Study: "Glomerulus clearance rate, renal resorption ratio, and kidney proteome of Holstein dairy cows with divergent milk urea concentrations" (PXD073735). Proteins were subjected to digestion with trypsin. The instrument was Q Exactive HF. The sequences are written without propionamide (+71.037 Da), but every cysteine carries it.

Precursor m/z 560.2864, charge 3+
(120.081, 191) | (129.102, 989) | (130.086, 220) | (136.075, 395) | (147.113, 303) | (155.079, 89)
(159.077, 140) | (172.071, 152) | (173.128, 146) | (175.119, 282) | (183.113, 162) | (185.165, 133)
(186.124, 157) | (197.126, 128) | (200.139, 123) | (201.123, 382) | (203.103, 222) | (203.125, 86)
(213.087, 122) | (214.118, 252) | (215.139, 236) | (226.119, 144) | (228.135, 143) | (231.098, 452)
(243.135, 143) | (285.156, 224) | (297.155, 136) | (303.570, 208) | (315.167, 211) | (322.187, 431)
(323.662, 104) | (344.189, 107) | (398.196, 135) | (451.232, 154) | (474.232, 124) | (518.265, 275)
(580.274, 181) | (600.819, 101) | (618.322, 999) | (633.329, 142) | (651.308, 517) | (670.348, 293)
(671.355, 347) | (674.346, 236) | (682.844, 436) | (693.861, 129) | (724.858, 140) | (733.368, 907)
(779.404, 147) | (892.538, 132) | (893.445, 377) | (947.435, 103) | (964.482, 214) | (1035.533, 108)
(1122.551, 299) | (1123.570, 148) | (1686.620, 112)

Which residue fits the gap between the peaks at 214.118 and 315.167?
A gap of 101.049 fits threonine (T), residue mass 101.048.

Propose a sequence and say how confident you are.
1) GGVTEISAANKAEEFR | confident, 99%

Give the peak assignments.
{"imm F": 120.081, "int. SA": 159.077, "int. VT-CO": 173.128, "y1": 175.119, "int. VT-H2O": 183.113, "a3": 186.124, "int. KA": 200.139, "int. VT": 201.123, "int. TE-CO": 203.103, "int. TE-H2O": 213.087, "b3": 214.118, "int. EI-CO": 215.139, "y3^2": 226.119, "int. TE": 231.098, "int. EI": 243.135, "b4-H2O": 297.155, "b4": 315.167, "y2": 322.187, "y3": 451.232, "y8-NH3^2": 474.232, "y9^2": 518.265, "y4": 580.274, "y11^2": 618.322, "y5": 651.308, "y12^2": 682.844, "y13-NH3^2": 724.858, "y13^2": 733.368, "y6": 779.404, "y7": 893.445, "y8": 964.482, "y9": 1035.533, "y10": 1122.551}